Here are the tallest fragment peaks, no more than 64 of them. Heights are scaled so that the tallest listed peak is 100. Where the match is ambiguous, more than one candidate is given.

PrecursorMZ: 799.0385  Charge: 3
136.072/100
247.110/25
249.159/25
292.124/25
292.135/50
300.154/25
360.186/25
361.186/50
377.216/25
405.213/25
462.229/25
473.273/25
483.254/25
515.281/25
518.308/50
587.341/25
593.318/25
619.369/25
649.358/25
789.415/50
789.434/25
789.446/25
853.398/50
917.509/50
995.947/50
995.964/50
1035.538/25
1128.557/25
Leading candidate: GAYLLTSDADEYDKPFM[+15.9949]TGER
Match probability: 90%
Modifications: oxidation on M17; Chemical formula: C104H155N25O38S; Precursor mass error: +10.5 ppm; Matched intensity: 23%; Cleavages seen: 5 of 20; Precursor neutral mass: 2394.094 Da
Peak identities: y3 at 361.19, y4 at 462.23, y7 at 853.40, y17^2+ at 995.95, b3 at 292.12, b4 at 405.21

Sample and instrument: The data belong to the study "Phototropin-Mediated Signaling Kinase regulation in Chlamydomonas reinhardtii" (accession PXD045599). The specimen is from Chlamydomonas reinhardtii. The digesting enzyme was trypsin. The experiment used TripleTOF 5600 as its mass spectrometer.